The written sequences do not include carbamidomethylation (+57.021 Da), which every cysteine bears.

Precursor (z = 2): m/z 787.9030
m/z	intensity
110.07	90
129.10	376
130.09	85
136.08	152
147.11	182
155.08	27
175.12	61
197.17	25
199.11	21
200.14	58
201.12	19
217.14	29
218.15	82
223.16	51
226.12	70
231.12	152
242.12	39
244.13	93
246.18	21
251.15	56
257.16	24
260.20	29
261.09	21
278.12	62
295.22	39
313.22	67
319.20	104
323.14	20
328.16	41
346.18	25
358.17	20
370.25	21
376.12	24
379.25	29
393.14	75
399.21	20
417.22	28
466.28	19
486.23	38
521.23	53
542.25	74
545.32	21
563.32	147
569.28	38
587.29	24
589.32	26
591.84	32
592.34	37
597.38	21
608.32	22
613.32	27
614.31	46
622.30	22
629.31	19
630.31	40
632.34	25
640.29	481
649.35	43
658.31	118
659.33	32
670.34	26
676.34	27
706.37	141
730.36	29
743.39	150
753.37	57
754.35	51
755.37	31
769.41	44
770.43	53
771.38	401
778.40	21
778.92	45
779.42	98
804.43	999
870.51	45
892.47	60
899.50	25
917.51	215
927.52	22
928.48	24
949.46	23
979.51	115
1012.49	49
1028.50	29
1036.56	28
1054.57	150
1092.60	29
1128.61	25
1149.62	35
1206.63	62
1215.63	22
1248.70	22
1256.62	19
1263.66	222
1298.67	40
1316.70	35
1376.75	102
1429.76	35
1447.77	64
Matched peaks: y1 (147.11), y2 (218.15), y3 (319.20), y5 (563.32), y8 (804.43), y9 (917.51), y10 (1054.57), y11^2 (591.84), y12^2 (649.35), y13^2 (706.37), b2 (278.12), b3 (393.14), b6 (771.38), b9 (1012.49), b11 (1256.62), y1-18 (129.10), y1-17 (130.09), y2-18 (200.14), y2-17 (201.12), y6-18 (632.34), y9-18 (899.50), y10-18 (1036.56), b2-17 (261.09), b3-17 (376.12), b5-18 (640.29), b6-18 (753.37), b6-17 (754.35), a6 (743.39), int(PG) (155.08), int(HI-28) (223.16), int(PGS) (242.12), int(DK) (244.13), int(HI) (251.15), int(PFT) (346.18), int(NDK) (358.17), int(KHI) (379.25), int(PFTA) (417.22), int(PGSPFT) (587.29), imm. H (110.07), imm. Y (136.08), y11^2 M+1 (592.34)
Peptide: YNDKHIPGSPFTAK [99%]
Formula: C72H107N19O21; Precursor mass error: +1.6 ppm; Backbone bonds with an ion: 10 of 13; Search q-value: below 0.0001; Taxon: Homo sapiens; Residues whose order the peaks leave open: P7-S9, P10-F11

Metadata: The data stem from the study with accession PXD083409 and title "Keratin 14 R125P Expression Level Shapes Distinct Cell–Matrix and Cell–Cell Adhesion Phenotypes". Source organism: Homo sapiens. Experimental condition: material: integrin adhesion complexes from keratinocytes; time: 72 h culture; extract: DTBP-crosslinked integrin adhesion complex isolation, in-gel trypsin digestion. Proteins were proteolysed with trypsin. Which instrument? Q Exactive HF.